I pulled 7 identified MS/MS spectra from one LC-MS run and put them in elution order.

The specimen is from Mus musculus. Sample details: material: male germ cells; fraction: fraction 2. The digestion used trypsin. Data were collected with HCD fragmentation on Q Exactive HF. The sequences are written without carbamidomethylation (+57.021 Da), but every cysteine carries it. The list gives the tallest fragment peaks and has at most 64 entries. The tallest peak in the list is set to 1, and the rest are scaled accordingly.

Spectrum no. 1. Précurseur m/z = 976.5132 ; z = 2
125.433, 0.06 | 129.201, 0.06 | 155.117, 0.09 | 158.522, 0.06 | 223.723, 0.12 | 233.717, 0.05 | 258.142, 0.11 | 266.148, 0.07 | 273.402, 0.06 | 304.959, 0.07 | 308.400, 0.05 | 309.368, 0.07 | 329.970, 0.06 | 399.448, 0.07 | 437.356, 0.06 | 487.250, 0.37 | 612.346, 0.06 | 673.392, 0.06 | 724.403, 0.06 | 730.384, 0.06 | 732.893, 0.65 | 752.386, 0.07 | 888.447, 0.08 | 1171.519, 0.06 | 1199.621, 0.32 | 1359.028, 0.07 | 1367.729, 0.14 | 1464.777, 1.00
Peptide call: KESAAPPAPTLSESGAGKPR selected as M+1 (90%)
PTMs: none; Molecular formula: C83H139N25O29; Calculated mass: 1950.0171 Da; Explained intensity: 70%; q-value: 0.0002; Order not fixed by the main ion series: K1-E2, S3-A5, P7-A8, P9-L11, S12-R20
Peak assignments:
125.433, 0.06 = ? | 129.201, 0.06 = ? | 155.117, 0.09 = ? | 158.522, 0.06 = ? | 223.723, 0.12 = ? | 233.717, 0.05 = ? | 258.142, 0.11 = b2+ | 266.148, 0.07 = internal APP | 273.402, 0.06 = ? | 304.959, 0.07 = ? | 308.400, 0.05 = ? | 309.368, 0.07 = ? | 329.970, 0.06 = ? | 399.448, 0.07 = ? | 437.356, 0.06 = ? | 487.250, 0.37 = b5+ | 612.346, 0.06 = ? | 673.392, 0.06 = ? | 724.403, 0.06 = ? | 730.384, 0.06 = ? | 732.893, 0.65 = y15++ | 752.386, 0.07 = b8+ | 888.447, 0.08 = y9+ | 1171.519, 0.06 = ? | 1199.621, 0.32 = y12+ | 1359.028, 0.07 = ? | 1367.729, 0.14 = y14+ | 1464.777, 1.00 = y15+

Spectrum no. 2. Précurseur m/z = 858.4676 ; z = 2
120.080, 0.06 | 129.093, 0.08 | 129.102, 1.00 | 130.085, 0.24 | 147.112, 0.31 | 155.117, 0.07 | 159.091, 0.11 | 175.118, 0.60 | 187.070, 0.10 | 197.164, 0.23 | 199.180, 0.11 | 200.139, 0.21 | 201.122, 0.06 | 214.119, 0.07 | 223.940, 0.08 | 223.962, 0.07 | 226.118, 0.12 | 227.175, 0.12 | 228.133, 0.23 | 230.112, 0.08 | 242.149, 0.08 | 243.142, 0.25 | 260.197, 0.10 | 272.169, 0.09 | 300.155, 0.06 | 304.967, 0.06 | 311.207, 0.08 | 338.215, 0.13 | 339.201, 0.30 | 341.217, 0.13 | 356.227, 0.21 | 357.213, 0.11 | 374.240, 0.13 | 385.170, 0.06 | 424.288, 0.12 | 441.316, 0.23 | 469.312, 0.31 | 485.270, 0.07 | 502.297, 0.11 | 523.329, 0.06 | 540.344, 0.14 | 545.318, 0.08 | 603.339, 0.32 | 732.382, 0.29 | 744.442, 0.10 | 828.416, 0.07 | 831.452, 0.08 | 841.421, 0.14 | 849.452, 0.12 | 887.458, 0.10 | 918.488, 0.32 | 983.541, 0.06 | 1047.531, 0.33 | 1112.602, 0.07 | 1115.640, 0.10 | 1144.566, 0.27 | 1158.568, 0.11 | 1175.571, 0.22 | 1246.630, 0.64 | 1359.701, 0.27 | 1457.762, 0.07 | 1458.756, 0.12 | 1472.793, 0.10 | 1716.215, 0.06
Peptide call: KNLLAQESVETQNLK selected as M+1 (99%)
PTMs: none; Molecular formula: C73H127N21O26; Calculated mass: 1713.9261 Da; Explained intensity: 71%; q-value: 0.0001; Order not fixed by the main ion series: K1-N2
Peak assignments:
120.080, 0.06 = ? | 129.093, 0.08 = ? | 129.102, 1.00 = y1-H2O+ | 130.085, 0.24 = y1-NH3+ | 147.112, 0.31 = y1+ | 155.117, 0.07 = ? | 159.091, 0.11 = ? | 175.118, 0.60 = ? | 187.070, 0.10 = ? | 197.164, 0.23 = ? | 199.180, 0.11 = internal LL-CO | 200.139, 0.21 = internal NL-CO | 201.122, 0.06 = ? | 214.119, 0.07 = ? | 223.940, 0.08 = ? | 223.962, 0.07 = ? | 226.118, 0.12 = b2-NH3+ | 227.175, 0.12 = internal LL | 228.133, 0.23 = internal NL | 230.112, 0.08 = internal TQ | 242.149, 0.08 = ? | 243.142, 0.25 = b2+ | 260.197, 0.10 = y2+ | 272.169, 0.09 = ? | 300.155, 0.06 = ? | 304.967, 0.06 = ? | 311.207, 0.08 = ? | 338.215, 0.13 = b3-H2O+ | 339.201, 0.30 = b3-NH3+ | 341.217, 0.13 = internal NLL | 356.227, 0.21 = b3+ | 357.213, 0.11 = y3-NH3+ | 374.240, 0.13 = y3+ | 385.170, 0.06 = ? | 424.288, 0.12 = ? | 441.316, 0.23 = a4+ | 469.312, 0.31 = b4+ | 485.270, 0.07 = y4-NH3+ | 502.297, 0.11 = y4+ | 523.329, 0.06 = b5-NH3+ | 540.344, 0.14 = b5+ | 545.318, 0.08 = ? | 603.339, 0.32 = y5+ | 732.382, 0.29 = y6+ | 744.442, 0.10 = ? | 828.416, 0.07 = ? | 831.452, 0.08 = y7+ | 841.421, 0.14 = ? | 849.452, 0.12 = precursor-NH3++ | 887.458, 0.10 = ? | 918.488, 0.32 = y8+ | 983.541, 0.06 = b9+ | 1047.531, 0.33 = y9+ | 1112.602, 0.07 = b10+ | 1115.640, 0.10 = ? | 1144.566, 0.27 = ? | 1158.568, 0.11 = y10-NH3+ | 1175.571, 0.22 = y10+ | 1246.630, 0.64 = y11+ | 1359.701, 0.27 = y12+ | 1457.762, 0.07 = ? | 1458.756, 0.12 = ? | 1472.793, 0.10 = y13+ | 1716.215, 0.06 = ?

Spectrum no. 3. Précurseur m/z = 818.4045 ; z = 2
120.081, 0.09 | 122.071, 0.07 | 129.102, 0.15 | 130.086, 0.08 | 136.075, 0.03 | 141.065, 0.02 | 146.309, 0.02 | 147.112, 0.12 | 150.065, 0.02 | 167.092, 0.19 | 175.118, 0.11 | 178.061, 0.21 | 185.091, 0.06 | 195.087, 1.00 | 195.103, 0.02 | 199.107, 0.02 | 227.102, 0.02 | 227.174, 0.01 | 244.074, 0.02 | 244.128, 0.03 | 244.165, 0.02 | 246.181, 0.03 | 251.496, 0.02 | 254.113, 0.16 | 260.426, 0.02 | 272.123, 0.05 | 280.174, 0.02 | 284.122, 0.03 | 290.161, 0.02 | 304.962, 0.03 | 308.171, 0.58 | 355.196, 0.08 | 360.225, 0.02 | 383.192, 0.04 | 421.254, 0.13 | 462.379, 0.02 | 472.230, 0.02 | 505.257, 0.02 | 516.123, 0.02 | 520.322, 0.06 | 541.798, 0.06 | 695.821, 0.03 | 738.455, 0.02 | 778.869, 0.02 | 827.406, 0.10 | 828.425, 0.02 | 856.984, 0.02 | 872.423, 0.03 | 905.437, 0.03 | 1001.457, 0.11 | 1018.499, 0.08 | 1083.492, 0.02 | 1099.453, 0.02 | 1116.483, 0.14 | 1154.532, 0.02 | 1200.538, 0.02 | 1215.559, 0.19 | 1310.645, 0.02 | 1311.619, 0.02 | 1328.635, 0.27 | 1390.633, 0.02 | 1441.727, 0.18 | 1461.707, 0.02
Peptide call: GHILVDEFQNTNVK with a sodium ion in place of a proton (+21.982 Da) (unlocalised) (90%)
Peak assignments:
120.081, 0.09 = imm F | 122.071, 0.07 = ? | 129.102, 0.15 = y1-H2O+ | 130.086, 0.08 = y1-NH3+ | 136.075, 0.03 = ? | 141.065, 0.02 = ? | 146.309, 0.02 = ? | 147.112, 0.12 = y1+ | 150.065, 0.02 = ? | 167.092, 0.19 = a2+ | 175.118, 0.11 = ? | 178.061, 0.21 = ? | 185.091, 0.06 = ? | 195.087, 1.00 = b2+ | 195.103, 0.02 = ? | 199.107, 0.02 = ? | 227.102, 0.02 = ? | 227.174, 0.01 = internal IL | 244.074, 0.02 = ? | 244.128, 0.03 = ? | 244.165, 0.02 = ? | 246.181, 0.03 = y2+ | 251.496, 0.02 = ? | 254.113, 0.16 = ? | 260.426, 0.02 = ? | 272.123, 0.05 = ? | 280.174, 0.02 = a3+ | 284.122, 0.03 = ? | 290.161, 0.02 = b3-H2O+ | 304.962, 0.03 = ? | 308.171, 0.58 = b3+ | 355.196, 0.08 = ? | 360.225, 0.02 = y3+ | 383.192, 0.04 = ? | 421.254, 0.13 = b4+ | 462.379, 0.02 = ? | 472.230, 0.02 = ? | 505.257, 0.02 = ? | 516.123, 0.02 = ? | 520.322, 0.06 = b5+ | 541.798, 0.06 = ? | 695.821, 0.03 = b12++ | 738.455, 0.02 = ? | 778.869, 0.02 = ? | 827.406, 0.10 = ? | 828.425, 0.02 = ? | 856.984, 0.02 = ? | 872.423, 0.03 = ? | 905.437, 0.03 = ? | 1001.457, 0.11 = y8+ | 1018.499, 0.08 = ? | 1083.492, 0.02 = ? | 1099.453, 0.02 = ? | 1116.483, 0.14 = y9+ | 1154.532, 0.02 = ? | 1200.538, 0.02 = ? | 1215.559, 0.19 = y10+ | 1310.645, 0.02 = ? | 1311.619, 0.02 = y11-NH3+ | 1328.635, 0.27 = y11+ | 1390.633, 0.02 = b12+ | 1441.727, 0.18 = y12+ | 1461.707, 0.02 = ?

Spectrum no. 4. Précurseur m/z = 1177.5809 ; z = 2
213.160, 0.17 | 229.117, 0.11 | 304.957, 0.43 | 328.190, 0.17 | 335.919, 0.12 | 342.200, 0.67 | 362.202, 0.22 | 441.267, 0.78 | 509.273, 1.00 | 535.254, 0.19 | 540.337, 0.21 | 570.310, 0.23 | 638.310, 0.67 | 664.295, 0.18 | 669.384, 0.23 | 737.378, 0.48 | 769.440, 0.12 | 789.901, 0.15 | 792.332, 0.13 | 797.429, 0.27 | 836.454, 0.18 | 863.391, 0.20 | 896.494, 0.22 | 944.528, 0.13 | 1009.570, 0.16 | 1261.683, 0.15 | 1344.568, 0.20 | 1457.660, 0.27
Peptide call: LLGYNVHVLHDQTAQEMQEK selected as M+1 (90%)
PTMs: none; Molecular formula: C102H161N29O33S; Calculated mass: 2352.1532 Da; Explained intensity: 29%; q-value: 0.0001; Order not fixed by the main ion series: L1-H7, H10-D11, Q12-T13, A14-Q15, M17-K20
Peak assignments:
213.160, 0.17 = ? | 229.117, 0.11 = ? | 304.957, 0.43 = ? | 328.190, 0.17 = ? | 335.919, 0.12 = ? | 342.200, 0.67 = ? | 362.202, 0.22 = ? | 441.267, 0.78 = ? | 509.273, 1.00 = ? | 535.254, 0.19 = y4+ | 540.337, 0.21 = ? | 570.310, 0.23 = ? | 638.310, 0.67 = ? | 664.295, 0.18 = y5+ | 669.384, 0.23 = ? | 737.378, 0.48 = b13-NH3++ | 769.440, 0.12 = ? | 789.901, 0.15 = ? | 792.332, 0.13 = ? | 797.429, 0.27 = b7+ | 836.454, 0.18 = ? | 863.391, 0.20 = y7+ | 896.494, 0.22 = b8+ | 944.528, 0.13 = ? | 1009.570, 0.16 = b9+ | 1261.683, 0.15 = b11+ | 1344.568, 0.20 = y11+ | 1457.660, 0.27 = y12+

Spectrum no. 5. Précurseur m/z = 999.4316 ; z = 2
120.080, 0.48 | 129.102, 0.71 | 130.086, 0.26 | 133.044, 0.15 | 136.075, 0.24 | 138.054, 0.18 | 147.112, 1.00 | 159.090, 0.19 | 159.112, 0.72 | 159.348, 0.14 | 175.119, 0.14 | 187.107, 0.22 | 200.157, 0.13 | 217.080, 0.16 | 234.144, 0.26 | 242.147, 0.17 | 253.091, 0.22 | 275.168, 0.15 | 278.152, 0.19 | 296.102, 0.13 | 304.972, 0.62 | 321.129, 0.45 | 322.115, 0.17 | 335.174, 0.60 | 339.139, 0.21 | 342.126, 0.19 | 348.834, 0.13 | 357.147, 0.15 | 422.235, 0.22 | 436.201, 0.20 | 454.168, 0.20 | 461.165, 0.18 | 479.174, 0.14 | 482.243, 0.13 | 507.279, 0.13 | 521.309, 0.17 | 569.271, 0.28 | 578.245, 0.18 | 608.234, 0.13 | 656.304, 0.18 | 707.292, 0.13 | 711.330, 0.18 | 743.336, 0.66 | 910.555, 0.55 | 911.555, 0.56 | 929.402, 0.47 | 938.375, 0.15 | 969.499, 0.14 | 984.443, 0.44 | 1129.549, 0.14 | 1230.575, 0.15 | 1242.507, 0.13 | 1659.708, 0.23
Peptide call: SNHN(+0.98)GQETSLWSSSFGMK (90%)
PTMs: deamidation on N4; Molecular formula: C84H124N24O31S; Calculated mass: 1996.8585 Da; Mass error: -4.9 ppm; Explained intensity: 44%; Order not fixed by the main ion series: S1-H3, G5-E7, T8-W11
Peak assignments:
120.080, 0.48 = imm F | 129.102, 0.71 = y1-H2O+ | 130.086, 0.26 = y1-NH3+ | 133.044, 0.15 = ? | 136.075, 0.24 = ? | 138.054, 0.18 = ? | 147.112, 1.00 = y1+ | 159.090, 0.19 = imm W | 159.112, 0.72 = ? | 159.348, 0.14 = ? | 175.119, 0.14 = ? | 187.107, 0.22 = ? | 200.157, 0.13 = ? | 217.080, 0.16 = ? | 234.144, 0.26 = ? | 242.147, 0.17 = ? | 253.091, 0.22 = internal HN(+0.98) | 275.168, 0.15 = ? | 278.152, 0.19 = y2+ | 296.102, 0.13 = ? | 304.972, 0.62 = ? | 321.129, 0.45 = b3-H2O+ | 322.115, 0.17 = b3-NH3+ | 335.174, 0.60 = y3+ | 339.139, 0.21 = b3+ | 342.126, 0.19 = ? | 348.834, 0.13 = ? | 357.147, 0.15 = ? | 422.235, 0.22 = ? | 436.201, 0.20 = ? | 454.168, 0.20 = b4+ | 461.165, 0.18 = ? | 479.174, 0.14 = ? | 482.243, 0.13 = y4+ | 507.279, 0.13 = ? | 521.309, 0.17 = ? | 569.271, 0.28 = y5+ | 578.245, 0.18 = ? | 608.234, 0.13 = ? | 656.304, 0.18 = y6+ | 707.292, 0.13 = ? | 711.330, 0.18 = ? | 743.336, 0.66 = y7+ | 910.555, 0.55 = ? | 911.555, 0.56 = ? | 929.402, 0.47 = ? | 938.375, 0.15 = ? | 969.499, 0.14 = ? | 984.443, 0.44 = ? | 1129.549, 0.14 = ? | 1230.575, 0.15 = y11+ | 1242.507, 0.13 = ? | 1659.708, 0.23 = y15+

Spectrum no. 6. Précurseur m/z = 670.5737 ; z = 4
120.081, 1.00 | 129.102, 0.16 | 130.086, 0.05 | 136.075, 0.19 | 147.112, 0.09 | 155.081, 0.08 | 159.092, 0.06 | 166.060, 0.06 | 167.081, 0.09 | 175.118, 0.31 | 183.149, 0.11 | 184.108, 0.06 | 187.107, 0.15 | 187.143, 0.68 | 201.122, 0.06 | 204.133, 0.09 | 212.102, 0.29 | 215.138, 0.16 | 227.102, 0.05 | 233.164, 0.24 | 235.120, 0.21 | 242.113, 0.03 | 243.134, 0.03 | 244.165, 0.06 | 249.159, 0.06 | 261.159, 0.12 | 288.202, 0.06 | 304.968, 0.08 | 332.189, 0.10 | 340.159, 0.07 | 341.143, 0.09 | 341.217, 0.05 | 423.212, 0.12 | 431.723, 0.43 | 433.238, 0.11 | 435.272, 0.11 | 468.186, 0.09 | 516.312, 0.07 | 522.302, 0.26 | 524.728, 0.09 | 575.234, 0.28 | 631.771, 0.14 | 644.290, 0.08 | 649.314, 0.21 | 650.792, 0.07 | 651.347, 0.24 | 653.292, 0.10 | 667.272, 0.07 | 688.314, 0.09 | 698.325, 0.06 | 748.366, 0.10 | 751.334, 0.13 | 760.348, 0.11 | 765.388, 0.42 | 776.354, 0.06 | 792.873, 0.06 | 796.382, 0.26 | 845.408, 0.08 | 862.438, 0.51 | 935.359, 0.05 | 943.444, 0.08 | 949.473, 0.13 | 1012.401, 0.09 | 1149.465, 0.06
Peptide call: DVPHTESDMHLLSGPLSPNESFLR selected as M+1 (99%)
PTMs: none; Molecular formula: C116H180N32O39S; Calculated mass: 2677.2806 Da; Explained intensity: 63%; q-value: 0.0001; Order not fixed by the main ion series: D1-E6, S7-M9, S13-G14, P15-L16
Peak assignments:
120.081, 1.00 = imm F | 129.102, 0.16 = ? | 130.086, 0.05 = ? | 136.075, 0.19 = ? | 147.112, 0.09 = ? | 155.081, 0.08 = internal GP | 159.092, 0.06 = ? | 166.060, 0.06 = ? | 167.081, 0.09 = ? | 175.118, 0.31 = y1+ | 183.149, 0.11 = ? | 184.108, 0.06 = internal PN-CO | 187.107, 0.15 = a2+ | 187.143, 0.68 = ? | 201.122, 0.06 = internal LS | 204.133, 0.09 = ? | 212.102, 0.29 = internal PN | 215.138, 0.16 = ? | 227.102, 0.05 = ? | 233.164, 0.24 = internal FL-CO | 235.120, 0.21 = internal PH | 242.113, 0.03 = internal SGP | 243.134, 0.03 = ? | 244.165, 0.06 = ? | 249.159, 0.06 = ? | 261.159, 0.12 = internal FL | 288.202, 0.06 = y2+ | 304.968, 0.08 = ? | 332.189, 0.10 = ? | 340.159, 0.07 = b6++ | 341.143, 0.09 = internal PNE | 341.217, 0.05 = ? | 423.212, 0.12 = y7-NH3++ | 431.723, 0.43 = y7++ | 433.238, 0.11 = ? | 435.272, 0.11 = y3+ | 468.186, 0.09 = ? | 516.312, 0.07 = ? | 522.302, 0.26 = y4+ | 524.728, 0.09 = ? | 575.234, 0.28 = b10++ | 631.771, 0.14 = b11++ | 644.290, 0.08 = ? | 649.314, 0.21 = ? | 650.792, 0.07 = ? | 651.347, 0.24 = y5+ | 653.292, 0.10 = ? | 667.272, 0.07 = internal PHTESD | 688.314, 0.09 = b12++ | 698.325, 0.06 = ? | 748.366, 0.10 = y6-NH3+ | 751.334, 0.13 = b14-H2O++ | 760.348, 0.11 = b14++ | 765.388, 0.42 = y6+ | 776.354, 0.06 = ? | 792.873, 0.06 = ? | 796.382, 0.26 = ? | 845.408, 0.08 = y7-NH3+ | 862.438, 0.51 = y7+ | 935.359, 0.05 = ? | 943.444, 0.08 = ? | 949.473, 0.13 = y8+ | 1012.401, 0.09 = b9+ | 1149.465, 0.06 = b10+

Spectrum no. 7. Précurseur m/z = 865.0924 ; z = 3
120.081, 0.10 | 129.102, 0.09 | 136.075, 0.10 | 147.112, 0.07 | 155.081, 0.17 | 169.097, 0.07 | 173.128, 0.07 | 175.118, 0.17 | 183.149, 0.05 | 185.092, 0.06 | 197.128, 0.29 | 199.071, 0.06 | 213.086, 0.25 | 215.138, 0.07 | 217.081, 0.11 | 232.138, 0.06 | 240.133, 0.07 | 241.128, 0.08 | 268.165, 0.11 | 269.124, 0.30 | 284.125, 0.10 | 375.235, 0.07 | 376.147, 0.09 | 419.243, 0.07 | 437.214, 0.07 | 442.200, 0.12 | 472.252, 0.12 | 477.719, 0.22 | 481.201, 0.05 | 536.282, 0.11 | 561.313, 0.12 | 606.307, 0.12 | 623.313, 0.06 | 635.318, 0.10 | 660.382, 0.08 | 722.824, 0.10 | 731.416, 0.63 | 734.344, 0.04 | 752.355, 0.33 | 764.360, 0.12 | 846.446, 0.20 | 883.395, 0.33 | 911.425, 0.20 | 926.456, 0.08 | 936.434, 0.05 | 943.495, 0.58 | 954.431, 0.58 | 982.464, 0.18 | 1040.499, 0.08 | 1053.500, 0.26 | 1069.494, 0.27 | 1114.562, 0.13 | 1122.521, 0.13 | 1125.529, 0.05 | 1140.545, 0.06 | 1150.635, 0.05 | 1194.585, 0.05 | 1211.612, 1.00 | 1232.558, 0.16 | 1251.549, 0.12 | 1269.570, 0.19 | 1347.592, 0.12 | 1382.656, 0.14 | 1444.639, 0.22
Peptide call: HGLEVSEMAVSELPGNPN(+0.98)AVWTVR (99%)
PTMs: deamidation on N18; Molecular formula: C113H177N31O37S; Calculated mass: 2592.2642 Da; Mass error: -3.4 ppm; Explained intensity: 69%; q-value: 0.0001; Order not fixed by the main ion series: H1-E4, S11-E12, G15-N16, T22-V23
Peak assignments:
120.081, 0.10 = ? | 129.102, 0.09 = ? | 136.075, 0.10 = ? | 147.112, 0.07 = ? | 155.081, 0.17 = internal PG | 169.097, 0.07 = ? | 173.128, 0.07 = ? | 175.118, 0.17 = y1+ | 183.149, 0.05 = ? | 185.092, 0.06 = internal PN(+0.98)-CO | 197.128, 0.29 = ? | 199.071, 0.06 = internal SE-H2O | 213.086, 0.25 = internal PN(+0.98) | 215.138, 0.07 = ? | 217.081, 0.11 = internal SE | 232.138, 0.06 = ? | 240.133, 0.07 = ? | 241.128, 0.08 = ? | 268.165, 0.11 = internal LPG | 269.124, 0.30 = internal PGN | 284.125, 0.10 = internal PN(+0.98)A | 375.235, 0.07 = y3+ | 376.147, 0.09 = ? | 419.243, 0.07 = ? | 437.214, 0.07 = b4+ | 442.200, 0.12 = b8++ | 472.252, 0.12 = y8++ | 477.719, 0.22 = b9++ | 481.201, 0.05 = internal PGNPN(+0.98) | 536.282, 0.11 = b5+ | 561.313, 0.12 = y4+ | 606.307, 0.12 = y11++ | 623.313, 0.06 = b6+ | 635.318, 0.10 = ? | 660.382, 0.08 = y5+ | 722.824, 0.10 = ? | 731.416, 0.63 = y6+ | 734.344, 0.04 = b7-H2O+ | 752.355, 0.33 = b7+ | 764.360, 0.12 = ? | 846.446, 0.20 = y7+ | 883.395, 0.33 = b8+ | 911.425, 0.20 = ? | 926.456, 0.08 = ? | 936.434, 0.05 = ? | 943.495, 0.58 = y8+ | 954.431, 0.58 = b9+ | 982.464, 0.18 = ? | 1040.499, 0.08 = ? | 1053.500, 0.26 = b10+ | 1069.494, 0.27 = ? | 1114.562, 0.13 = y10+ | 1122.521, 0.13 = b11-H2O+ | 1125.529, 0.05 = ? | 1140.545, 0.06 = ? | 1150.635, 0.05 = ? | 1194.585, 0.05 = y11-NH3+ | 1211.612, 1.00 = y11+ | 1232.558, 0.16 = ? | 1251.549, 0.12 = ? | 1269.570, 0.19 = b12+ | 1347.592, 0.12 = ? | 1382.656, 0.14 = b13+ | 1444.639, 0.22 = ?